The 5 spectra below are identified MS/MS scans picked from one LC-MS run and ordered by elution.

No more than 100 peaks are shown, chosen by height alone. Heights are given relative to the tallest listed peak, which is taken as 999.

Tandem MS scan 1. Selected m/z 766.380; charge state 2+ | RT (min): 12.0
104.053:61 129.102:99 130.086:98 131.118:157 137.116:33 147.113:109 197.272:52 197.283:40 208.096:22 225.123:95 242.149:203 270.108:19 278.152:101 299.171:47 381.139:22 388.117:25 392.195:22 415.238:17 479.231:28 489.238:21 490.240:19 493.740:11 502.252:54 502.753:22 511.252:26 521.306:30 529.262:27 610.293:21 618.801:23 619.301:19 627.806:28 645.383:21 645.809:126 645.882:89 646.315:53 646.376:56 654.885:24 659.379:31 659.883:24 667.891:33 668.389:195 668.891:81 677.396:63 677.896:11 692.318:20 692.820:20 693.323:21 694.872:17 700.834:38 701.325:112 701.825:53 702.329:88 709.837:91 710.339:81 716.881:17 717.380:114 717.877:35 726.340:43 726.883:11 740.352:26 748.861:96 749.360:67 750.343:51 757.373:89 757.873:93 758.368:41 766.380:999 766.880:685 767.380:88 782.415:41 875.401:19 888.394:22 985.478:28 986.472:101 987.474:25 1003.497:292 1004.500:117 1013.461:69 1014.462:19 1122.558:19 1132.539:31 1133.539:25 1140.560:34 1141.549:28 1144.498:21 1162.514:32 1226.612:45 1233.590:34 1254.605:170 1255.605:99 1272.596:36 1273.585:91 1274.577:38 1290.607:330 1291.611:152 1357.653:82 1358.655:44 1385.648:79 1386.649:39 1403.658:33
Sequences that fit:
#1 LQGTEPRPSSSNMK (99%)
Monoisotopic mass: 1530.7460 Da; Share of listed intensity explained: 76%; Species: Homo sapiens
Fragment annotation:
- 147.113: y1
- 278.152: y2
- 392.195: y3
- 479.231: y4
- 750.343: y7
- 1003.497: y9
- 502.252: y9^2
- 1132.539: y10
- 1233.590: y11
- 1290.607: y12
- 645.809: y12^2
- 709.837: y13^2
- 242.149: b2
- 299.171: b3
- 529.262: b5
- 782.415: b7
- 1140.560: b11
- 1254.605: b12
- 627.806: b12^2
- 1385.648: b13
- 693.323: b13^2
- 129.102: y1-H2O
- 130.086: y1-NH3
- 985.478: y9-H2O
- 986.472: y9-NH3
- 493.740: y9-NH3^2
- 1272.596: y12-H2O
- 1273.585: y12-NH3
- 700.834: y13-H2O^2
- 701.325: y13-NH3^2
- 225.123: b2-NH3
- 511.252: b5-H2O
- 1122.558: b11-H2O
- 618.801: b12-H2O^2
- 1226.612: a12
- 1357.653: a13
- 757.373: p-H2O^2
- 757.873: p-NH3^2
- 766.380: p^2
- 104.053: M immonium
- 502.753: y9^2 13C
- 619.301: b12-H2O^2 13C
- 646.315: y12^2 13C
- 701.825: y13-NH3^2 13C
- 702.329: y13-NH3^2 13C2
- 710.339: y13^2 13C
- 758.368: p-NH3^2 13C
- 766.880: p^2 13C
- 767.380: p^2 13C2
- 987.474: y9-NH3 13C
- 1004.500: y9 13C
- 1133.539: y10 13C
- 1255.605: b12 13C
- 1274.577: y12-NH3 13C
- 1291.611: y12 13C
- 1358.655: a13 13C
- 1386.649: b13 13C

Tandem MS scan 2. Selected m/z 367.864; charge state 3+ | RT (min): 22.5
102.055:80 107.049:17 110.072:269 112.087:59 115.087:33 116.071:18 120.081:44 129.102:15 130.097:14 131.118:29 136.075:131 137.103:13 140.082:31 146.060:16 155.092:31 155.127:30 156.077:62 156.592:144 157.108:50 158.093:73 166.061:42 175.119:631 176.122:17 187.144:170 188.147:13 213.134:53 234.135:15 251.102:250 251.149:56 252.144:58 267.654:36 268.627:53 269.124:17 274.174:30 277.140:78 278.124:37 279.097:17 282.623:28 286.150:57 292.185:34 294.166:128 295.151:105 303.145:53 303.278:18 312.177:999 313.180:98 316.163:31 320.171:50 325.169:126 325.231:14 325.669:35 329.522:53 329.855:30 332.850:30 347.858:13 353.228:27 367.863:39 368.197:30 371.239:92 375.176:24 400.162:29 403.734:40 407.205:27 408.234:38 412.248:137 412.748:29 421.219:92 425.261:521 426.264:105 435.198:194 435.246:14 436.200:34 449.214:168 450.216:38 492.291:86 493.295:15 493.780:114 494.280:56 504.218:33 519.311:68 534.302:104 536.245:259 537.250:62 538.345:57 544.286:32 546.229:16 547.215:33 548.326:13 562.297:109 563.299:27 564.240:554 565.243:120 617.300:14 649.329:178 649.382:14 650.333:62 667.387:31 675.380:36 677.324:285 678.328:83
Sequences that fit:
#1 DYREIIHR (99%)
Monoisotopic mass: 1100.5727 Da; Share of listed intensity explained: 78%; Species: Homo sapiens
Fragment annotation:
- 175.119: y1
- 312.177: y2
- 156.592: y2^2
- 425.261: y3
- 213.134: y3^2
- 538.345: y4
- 667.387: y5
- 412.248: y6^2
- 493.780: y7^2
- 329.522: y7^3
- 279.097: b2
- 435.198: b3
- 564.240: b4
- 282.623: b4^2
- 677.324: b5
- 157.108: y1-H2O
- 158.093: y1-NH3
- 294.166: y2-H2O
- 295.151: y2-NH3
- 408.234: y3-NH3
- 649.382: y5-H2O
- 403.734: y6-NH3^2
- 546.229: b4-H2O
- 547.215: b4-NH3
- 251.102: a2
- 407.205: a3
- 536.245: a4
- 649.329: a5
- 367.863: p^3
- 251.149: IH internal
- 286.150: RE internal
- 320.171: YR internal
- 449.214: YRE internal
- 562.297: YREI internal
- 102.055: E immonium
- 110.072: H immonium
- 112.087: R-NH3 immonium
- 136.075: Y immonium
- 176.122: y1 13C
- 313.180: y2 13C
- 329.855: y7^3 13C
- 368.197: p^3 13C
- 412.748: y6^2 13C
- 426.264: y3 13C
- 436.200: b3 13C
- 450.216: YRE internal 13C
- 494.280: y7^2 13C
- 537.250: a4 13C
- 563.299: YREI internal 13C
- 565.243: b4 13C
- 650.333: a5 13C
- 678.328: b5 13C

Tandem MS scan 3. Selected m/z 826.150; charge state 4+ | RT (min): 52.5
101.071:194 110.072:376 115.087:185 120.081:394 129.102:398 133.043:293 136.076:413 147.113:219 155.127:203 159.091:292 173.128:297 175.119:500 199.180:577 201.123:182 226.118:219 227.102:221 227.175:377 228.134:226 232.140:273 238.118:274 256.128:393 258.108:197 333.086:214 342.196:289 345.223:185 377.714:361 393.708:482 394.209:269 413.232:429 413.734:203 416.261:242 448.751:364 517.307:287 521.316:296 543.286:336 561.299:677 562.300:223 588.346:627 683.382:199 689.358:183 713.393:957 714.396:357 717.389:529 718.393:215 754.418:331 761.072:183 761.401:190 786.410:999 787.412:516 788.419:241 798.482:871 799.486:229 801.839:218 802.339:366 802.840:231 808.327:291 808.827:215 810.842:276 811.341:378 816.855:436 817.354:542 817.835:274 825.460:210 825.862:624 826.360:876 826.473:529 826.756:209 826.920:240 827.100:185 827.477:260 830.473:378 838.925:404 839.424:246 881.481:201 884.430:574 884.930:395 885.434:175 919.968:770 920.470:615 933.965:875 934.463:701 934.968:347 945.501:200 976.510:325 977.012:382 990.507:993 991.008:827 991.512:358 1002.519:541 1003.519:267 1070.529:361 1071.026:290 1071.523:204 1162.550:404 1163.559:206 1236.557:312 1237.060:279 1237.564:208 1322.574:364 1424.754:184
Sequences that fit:
#1 RAALEAAAAAAPERGGGSC(+57.02)VLC(+57.02)C(+57.02)GDLEATALGR (99%)
Monoisotopic mass: 3300.5762 Da; Share of listed intensity explained: 40%; Species: Homo sapiens
Fragment annotation:
- 175.119: y1
- 232.140: y2
- 345.223: y3
- 416.261: y4
- 517.307: y5
- 588.346: y6
- 717.389: y7
- 830.473: y8
- 945.501: y9
- 1002.519: y10
- 1162.550: y11
- 1322.574: y12
- 683.382: b7
- 342.196: b7^2
- 754.418: b8
- 377.714: b8^2
- 413.232: b9^2
- 448.751: b10^2
- 884.430: b19^2
- 933.965: b20^2
- 990.507: b21^2
- 1070.529: b22^2
- 1236.557: b25^2
- 333.086: C(+57.02)GD internal
- 133.043: C(cam) immonium
- 413.734: b9^2 13C
- 718.393: y7 13C
- 884.930: b19^2 13C
- 885.434: b19^2 13C2
- 934.463: b20^2 13C
- 934.968: b20^2 13C2
- 991.008: b21^2 13C
- 991.512: b21^2 13C2
- 1003.519: y10 13C
- 1071.026: b22^2 13C
- 1071.523: b22^2 13C2
- 1163.559: y11 13C
- 1237.060: b25^2 13C
- 1237.564: b25^2 13C2

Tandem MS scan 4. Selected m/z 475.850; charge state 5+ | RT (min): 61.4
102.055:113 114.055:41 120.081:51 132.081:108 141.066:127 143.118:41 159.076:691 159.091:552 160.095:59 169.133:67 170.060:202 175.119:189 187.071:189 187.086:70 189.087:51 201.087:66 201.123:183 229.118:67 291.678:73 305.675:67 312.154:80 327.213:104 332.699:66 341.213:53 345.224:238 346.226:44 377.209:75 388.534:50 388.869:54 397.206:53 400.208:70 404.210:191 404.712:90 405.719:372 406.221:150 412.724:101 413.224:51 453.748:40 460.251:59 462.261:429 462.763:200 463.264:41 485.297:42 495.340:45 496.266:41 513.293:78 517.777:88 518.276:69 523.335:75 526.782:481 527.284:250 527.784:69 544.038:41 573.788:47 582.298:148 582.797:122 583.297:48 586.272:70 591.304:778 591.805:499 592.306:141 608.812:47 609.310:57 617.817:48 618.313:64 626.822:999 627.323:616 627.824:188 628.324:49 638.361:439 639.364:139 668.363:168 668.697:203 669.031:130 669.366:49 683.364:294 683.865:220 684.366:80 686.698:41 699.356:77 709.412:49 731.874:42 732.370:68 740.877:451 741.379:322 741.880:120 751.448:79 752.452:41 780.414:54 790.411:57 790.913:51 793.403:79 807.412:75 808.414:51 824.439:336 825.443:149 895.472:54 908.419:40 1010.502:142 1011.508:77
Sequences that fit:
#1 DAWGRLPVDLAEELGHRDVAR (99%)
Monoisotopic mass: 2374.2142 Da; Share of listed intensity explained: 77%; Species: Homo sapiens
Fragment annotation:
- 175.119: y1
- 345.224: y3
- 460.251: y4
- 377.209: y6^2
- 405.719: y7^2
- 462.261: y8^2
- 526.782: y9^2
- 591.304: y10^2
- 626.822: y11^2
- 683.364: y12^2
- 740.877: y13^2
- 790.411: y14^2
- 668.363: y18^3
- 187.071: b2
- 586.272: b5
- 699.356: b6
- 895.472: b8
- 1010.502: b9
- 327.213: y3-H2O
- 793.403: y7-NH3
- 397.206: y7-NH3^2
- 453.748: y8-NH3^2
- 517.777: y9-H2O^2
- 582.298: y10-H2O^2
- 617.817: y11-H2O^2
- 618.313: y11-NH3^2
- 731.874: y13-H2O^2
- 732.370: y13-NH3^2
- 159.076: a2
- 201.087: AE internal
- 201.123: DL-CO internal
- 229.118: DL internal
- 312.154: PVD internal
- 400.208: WGR internal
- 513.293: WGRL internal
- 102.055: E immonium
- 159.091: W immonium
- 160.095: W immonium 13C
- 346.226: y3 13C
- 406.221: y7^2 13C
- 462.763: y8^2 13C
- 463.264: y8^2 13C2
- 518.276: y9-H2O^2 13C
- 527.284: y9^2 13C
- 527.784: y9^2 13C2
- 582.797: y10-H2O^2 13C
- 583.297: y10-H2O^2 13C2
- 591.805: y10^2 13C
- 592.306: y10^2 13C2
- 627.323: y11^2 13C
- 627.824: y11^2 13C2
- 628.324: y11^2 13C3
- 668.697: y18^3 13C
- 669.031: y18^3 13C2
- 669.366: y18^3 13C3
- 683.865: y12^2 13C
- 684.366: y12^2 13C2
- 741.379: y13^2 13C
- 741.880: y13^2 13C2
- 790.913: y14^2 13C
- 1011.508: b9 13C

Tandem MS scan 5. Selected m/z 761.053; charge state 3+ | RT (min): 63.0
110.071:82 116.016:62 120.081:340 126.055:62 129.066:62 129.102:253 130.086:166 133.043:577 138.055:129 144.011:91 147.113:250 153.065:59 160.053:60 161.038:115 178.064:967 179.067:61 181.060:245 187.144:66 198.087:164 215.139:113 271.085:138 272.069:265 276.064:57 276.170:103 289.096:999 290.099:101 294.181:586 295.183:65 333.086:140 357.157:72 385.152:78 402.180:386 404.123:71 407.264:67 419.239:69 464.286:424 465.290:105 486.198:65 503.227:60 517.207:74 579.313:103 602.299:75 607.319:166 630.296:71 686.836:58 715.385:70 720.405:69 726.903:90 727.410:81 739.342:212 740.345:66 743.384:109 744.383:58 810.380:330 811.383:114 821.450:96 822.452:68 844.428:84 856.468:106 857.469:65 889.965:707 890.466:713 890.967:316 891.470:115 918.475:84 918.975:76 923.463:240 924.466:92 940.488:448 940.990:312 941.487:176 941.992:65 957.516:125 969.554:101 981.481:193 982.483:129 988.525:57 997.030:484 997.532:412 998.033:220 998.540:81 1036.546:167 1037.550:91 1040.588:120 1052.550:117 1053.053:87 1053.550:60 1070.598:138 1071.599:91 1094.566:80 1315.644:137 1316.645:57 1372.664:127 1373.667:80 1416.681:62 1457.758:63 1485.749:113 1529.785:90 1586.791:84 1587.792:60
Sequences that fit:
#1 C(+57.02)QLTPNDRFILLAC(+57.02)DGLFK (99%)
Monoisotopic mass: 2280.1395 Da; Share of listed intensity explained: 69%; Species: Homo sapiens
Fragment annotation:
- 147.113: y1
- 294.181: y2
- 407.264: y3
- 464.286: y4
- 579.313: y5
- 739.342: y6
- 810.380: y7
- 923.463: y8
- 1036.546: y9
- 726.903: y12^2
- 889.965: y15^2
- 940.488: y16^2
- 997.030: y17^2
- 289.096: b2
- 402.180: b3
- 503.227: b4
- 129.102: y1-H2O
- 130.086: y1-NH3
- 276.170: y2-H2O
- 1052.550: y18-NH3^2
- 271.085: b2-H2O
- 272.069: b2-NH3
- 385.152: b3-NH3
- 486.198: b4-NH3
- 133.043: a1
- 187.144: LT-CO internal
- 215.139: LT internal
- 276.064: C(+57.02)D internal
- 333.086: C(+57.02)DG internal
- 404.123: AC(+57.02)DG internal
- 630.296: PNDRF internal
- 743.384: PNDRFI internal
- 120.081: F immonium
- 290.099: b2 13C
- 295.183: y2 13C
- 465.290: y4 13C
- 727.410: y12^2 13C
- 740.345: y6 13C
- 744.383: PNDRFI internal 13C
- 811.383: y7 13C
- 890.466: y15^2 13C
- 890.967: y15^2 13C2
- 891.470: y15^2 13C3
- 924.466: y8 13C
- 940.990: y16^2 13C
- 941.487: y16^2 13C2
- 941.992: y16^2 13C3
- 997.532: y17^2 13C
- 998.033: y17^2 13C2
- 998.540: y17^2 13C3
- 1037.550: y9 13C
- 1053.053: y18-NH3^2 13C
- 1053.550: y18-NH3^2 13C2

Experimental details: Sampled organism(s): Homo sapiens. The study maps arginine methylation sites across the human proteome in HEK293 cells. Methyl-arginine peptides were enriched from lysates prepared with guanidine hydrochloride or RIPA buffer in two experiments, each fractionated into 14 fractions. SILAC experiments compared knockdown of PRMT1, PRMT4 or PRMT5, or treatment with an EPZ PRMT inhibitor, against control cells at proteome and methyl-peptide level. Recorded for this sample: strain: HEK293; material: cells; extract: total proteome; method: SILAC labelling; fraction: 07. Enzymatic digestion was performed using trypsin. Which fragmentation method? HCD.